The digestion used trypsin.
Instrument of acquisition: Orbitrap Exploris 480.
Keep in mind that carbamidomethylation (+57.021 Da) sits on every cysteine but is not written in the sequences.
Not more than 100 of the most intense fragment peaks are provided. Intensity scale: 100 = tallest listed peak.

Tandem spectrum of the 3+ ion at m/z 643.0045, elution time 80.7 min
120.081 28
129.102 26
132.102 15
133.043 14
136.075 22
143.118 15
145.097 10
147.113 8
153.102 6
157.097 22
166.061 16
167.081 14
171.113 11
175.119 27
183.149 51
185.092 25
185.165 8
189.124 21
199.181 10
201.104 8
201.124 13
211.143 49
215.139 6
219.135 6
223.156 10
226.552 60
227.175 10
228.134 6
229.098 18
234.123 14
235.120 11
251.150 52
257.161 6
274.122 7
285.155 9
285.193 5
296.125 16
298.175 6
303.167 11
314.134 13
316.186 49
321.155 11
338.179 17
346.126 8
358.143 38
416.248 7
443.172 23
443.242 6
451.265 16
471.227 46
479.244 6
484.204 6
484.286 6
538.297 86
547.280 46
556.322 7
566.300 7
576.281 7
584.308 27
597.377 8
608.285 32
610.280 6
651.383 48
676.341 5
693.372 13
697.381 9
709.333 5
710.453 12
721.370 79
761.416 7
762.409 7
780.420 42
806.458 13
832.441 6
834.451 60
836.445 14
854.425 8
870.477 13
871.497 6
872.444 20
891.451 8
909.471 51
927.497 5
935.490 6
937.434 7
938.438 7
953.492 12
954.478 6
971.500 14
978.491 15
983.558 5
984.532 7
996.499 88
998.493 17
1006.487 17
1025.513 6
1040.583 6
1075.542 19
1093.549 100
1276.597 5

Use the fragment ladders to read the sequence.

The precursor ion (m/z 643.0045, charge 3+) has a neutral mass of 1925.992 Da.

The y series goes from the C-terminus, and its starting value is water plus a proton (19.018):
y1 175.119: +156.101 = R
y2 338.179: +163.060 = Y
y3 451.265: +113.086 = L/I
y4 538.297: +87.032 = S
y5 651.383: +113.086 = L/I
y6 780.420: +129.037 = E
y7 909.471: +129.051 = E
y8 996.499: +87.028 = S
y9 1093.549: +97.050 = P
Beyond the last y ion, up to the whole peptide (MH+): 833.45 = a stretch that the mass alone does not identify

b series | from N-terminus | start H+ (1.007):
b2 251.150: +250.143 = perhaps H + L/I (order unknown)
b4 479.244: +228.094 = perhaps D + L/I, or E + V, or M + P, or N + N (order unknown)
b5 608.285: +129.041 = E
b6 721.370: +113.085 = L/I
b7 834.451: +113.081 = L/I

Sequence with mass gaps: {250.143}{228.094}ELLPSEELSLYR. Each L may be isoleucine.

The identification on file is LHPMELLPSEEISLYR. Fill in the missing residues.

250.143 = LH (calculated 250.143)
228.094 = PM (calculated 228.093)
Its calculated mass is 1925.992 Da, and the precursor gives 1925.992.

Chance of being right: 0.99
Annotation:
- immonium Y, 136.08
- internal PS-CO, 157.10
- internal PS-H2O, 167.08
- y1, 175.12
- internal LP-CO, 183.15
- internal PS, 185.09
- internal LL-CO, 199.18
- internal PM-CO, 201.10
- internal IS, 201.12
- internal LP, 211.14
- a2, 223.16
- internal LL, 227.18
- internal PM, 229.10
- internal HP, 235.12
- b2, 251.15
- internal PSE-H2O, 296.13
- internal LPS, 298.18
- internal PSE, 314.13
- y2-NH3, 321.16
- y2, 338.18
- internal SEE, 346.13
- internal PME, 358.14
- y3, 451.27
- internal PMEL, 471.23
- b4, 479.24
- y4, 538.30
- y9^2+, 547.28
- internal PMELL, 584.31
- b5, 608.29
- y5, 651.38
- a6, 693.37
- b6, 721.37
- y6-H2O, 762.41
- y6, 780.42
- a7, 806.46
- b7, 834.45
- y7-H2O, 891.45
- y7, 909.47
- y8-H2O, 978.49
- y8, 996.50
- y9-H2O, 1075.54
- y9, 1093.55